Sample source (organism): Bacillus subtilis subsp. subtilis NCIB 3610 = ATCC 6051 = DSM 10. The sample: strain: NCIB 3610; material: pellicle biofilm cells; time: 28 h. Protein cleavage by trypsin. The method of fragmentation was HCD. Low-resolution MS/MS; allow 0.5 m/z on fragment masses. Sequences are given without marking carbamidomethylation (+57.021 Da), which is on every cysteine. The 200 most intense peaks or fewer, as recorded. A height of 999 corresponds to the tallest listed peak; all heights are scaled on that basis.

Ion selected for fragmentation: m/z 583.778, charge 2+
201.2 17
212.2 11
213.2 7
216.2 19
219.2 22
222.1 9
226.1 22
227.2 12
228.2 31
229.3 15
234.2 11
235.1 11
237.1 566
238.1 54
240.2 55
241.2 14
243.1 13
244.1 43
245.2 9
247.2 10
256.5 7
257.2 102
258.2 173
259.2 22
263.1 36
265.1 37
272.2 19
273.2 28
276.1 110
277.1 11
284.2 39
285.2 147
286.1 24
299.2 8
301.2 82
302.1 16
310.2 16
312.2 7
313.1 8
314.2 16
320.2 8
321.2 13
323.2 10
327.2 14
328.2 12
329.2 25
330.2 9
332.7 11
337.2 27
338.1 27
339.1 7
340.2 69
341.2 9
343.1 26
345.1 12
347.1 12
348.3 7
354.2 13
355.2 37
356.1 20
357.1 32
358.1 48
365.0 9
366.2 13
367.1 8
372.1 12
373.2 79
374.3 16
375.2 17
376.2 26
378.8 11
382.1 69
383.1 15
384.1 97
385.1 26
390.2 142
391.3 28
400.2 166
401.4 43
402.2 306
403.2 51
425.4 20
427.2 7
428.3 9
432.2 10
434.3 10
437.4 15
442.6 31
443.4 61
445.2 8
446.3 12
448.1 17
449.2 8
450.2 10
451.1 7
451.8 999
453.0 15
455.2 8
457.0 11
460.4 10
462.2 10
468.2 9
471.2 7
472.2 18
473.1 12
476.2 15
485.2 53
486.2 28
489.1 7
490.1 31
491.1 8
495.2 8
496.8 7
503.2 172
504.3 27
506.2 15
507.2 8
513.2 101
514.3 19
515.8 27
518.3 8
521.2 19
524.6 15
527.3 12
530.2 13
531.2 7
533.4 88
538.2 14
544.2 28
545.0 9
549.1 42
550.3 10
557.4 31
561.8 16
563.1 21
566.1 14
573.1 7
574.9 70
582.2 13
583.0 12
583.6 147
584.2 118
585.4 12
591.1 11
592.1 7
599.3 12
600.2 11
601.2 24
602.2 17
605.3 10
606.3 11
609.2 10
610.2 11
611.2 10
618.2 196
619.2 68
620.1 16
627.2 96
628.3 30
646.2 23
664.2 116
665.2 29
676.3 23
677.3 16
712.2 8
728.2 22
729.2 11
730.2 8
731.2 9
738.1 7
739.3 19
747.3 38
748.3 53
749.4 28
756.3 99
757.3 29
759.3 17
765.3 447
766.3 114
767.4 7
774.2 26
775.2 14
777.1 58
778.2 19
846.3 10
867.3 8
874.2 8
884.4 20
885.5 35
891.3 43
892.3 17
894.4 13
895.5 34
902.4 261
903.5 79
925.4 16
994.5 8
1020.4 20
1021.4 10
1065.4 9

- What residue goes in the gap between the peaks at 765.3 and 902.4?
  Measured gap 137.1 versus residue mass 137.1: a match to histidine (H).

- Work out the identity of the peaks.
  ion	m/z
y2	276.1
y3	390.2
y4	503.2
y5	618.2
y6	765.3
y7	902.4
y7++	451.8
y8++	533.4
b2	265.1
b3	402.2
b4	549.1
b5	664.2
b7	891.3
b8	1020.4
y2-H2O	258.2
y3-NH3	373.2
y4-H2O	485.2
y5-NH3	601.2
y6-H2O	747.3
y6-NH3	748.3
y7-H2O	884.4
b3-H2O	384.1
b5-H2O	646.2
a2	237.1
y3-NH3 M+1	374.3
b3-H2O M+1	385.1
y3 M+1	391.3
b3 M+1	403.2
y4 M+1	504.3
b4 M+1	550.3
y5 M+1	619.2
b5 M+1	665.2
y6 M+1	766.3
b7 M+1	892.3
y7 M+1	903.5
b8 M+1	1021.4

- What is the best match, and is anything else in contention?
  TYHFDINEK
Estimated confidence: 99%

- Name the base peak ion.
  The ion y7++ gives the peak at m/z 451.8; it corresponds to the last 7 residues (HFDINEK), charge 2+.

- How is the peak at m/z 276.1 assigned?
  m/z 276.1 is y2: the last 2 residues (EK), charge 1+.